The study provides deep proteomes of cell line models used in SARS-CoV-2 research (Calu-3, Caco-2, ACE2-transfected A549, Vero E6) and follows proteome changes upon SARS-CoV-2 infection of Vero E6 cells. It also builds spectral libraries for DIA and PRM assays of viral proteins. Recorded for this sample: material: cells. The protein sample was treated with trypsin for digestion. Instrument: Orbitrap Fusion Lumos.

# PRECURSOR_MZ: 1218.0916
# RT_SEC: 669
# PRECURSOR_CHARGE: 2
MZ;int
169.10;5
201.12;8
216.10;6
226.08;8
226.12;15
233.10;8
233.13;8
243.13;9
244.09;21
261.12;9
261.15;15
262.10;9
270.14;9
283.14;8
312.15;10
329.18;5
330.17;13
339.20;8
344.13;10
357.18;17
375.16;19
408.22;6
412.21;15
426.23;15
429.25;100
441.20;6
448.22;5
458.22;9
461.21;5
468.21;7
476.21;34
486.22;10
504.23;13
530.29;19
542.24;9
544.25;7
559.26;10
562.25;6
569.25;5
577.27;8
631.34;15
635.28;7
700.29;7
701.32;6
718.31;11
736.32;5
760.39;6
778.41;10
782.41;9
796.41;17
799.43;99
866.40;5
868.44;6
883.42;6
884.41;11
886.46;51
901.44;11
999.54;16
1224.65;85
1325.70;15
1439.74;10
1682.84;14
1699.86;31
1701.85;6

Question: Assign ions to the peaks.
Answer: 261.15 [y2+], 429.25 [y4+], 530.29 [y5+], 631.34 [y6+], 799.43 [y8+], 886.46 [y9+], 999.54 [y10+], 1224.65 [y12+], 1325.70 [y13+], 1439.74 [y14+], 1699.86 [y16+], 262.10 [b3+], 504.23 [b5+], 736.32 [b7+], 412.21 [y4-NH3+], 782.41 [y8-NH3+], 868.44 [y9-H2O+], 1682.84 [y16-NH3+], 244.09 [b3-H2O+], 357.18 [b4-H2O+], 486.22 [b5-H2O+], 718.31 [b7-H2O+], 169.10 [PA internal], 201.12 [SL internal], 216.10 [NT internal], 226.12 [PQ internal], 233.10 [MT internal], 233.13 [PY-CO internal], 243.13 [LE internal], 261.12 [PY internal], 270.14 [PAT internal], 283.14 [PAN internal], 312.15 [SLE-H2O internal], 329.18 [QLS internal], 330.17 [SLE internal], 339.20 [PQL internal], 375.16 [PYN internal], 426.23 [PQLS internal], 461.21 [SLEM internal], 476.21 [TPYN internal], 701.32 [PYNTPQ internal]

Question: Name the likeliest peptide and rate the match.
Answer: SSSLEMTPYNTPQLSPATTPANK - secure

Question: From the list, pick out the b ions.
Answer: b3, b5 and b7.

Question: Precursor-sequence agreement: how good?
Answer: We calculate m/z 1218.0916, so the error is 0.0 ppm.

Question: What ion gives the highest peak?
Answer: Ion y4+ is the peak at m/z 429.25: the last 4 residues (PANK), charge 1+.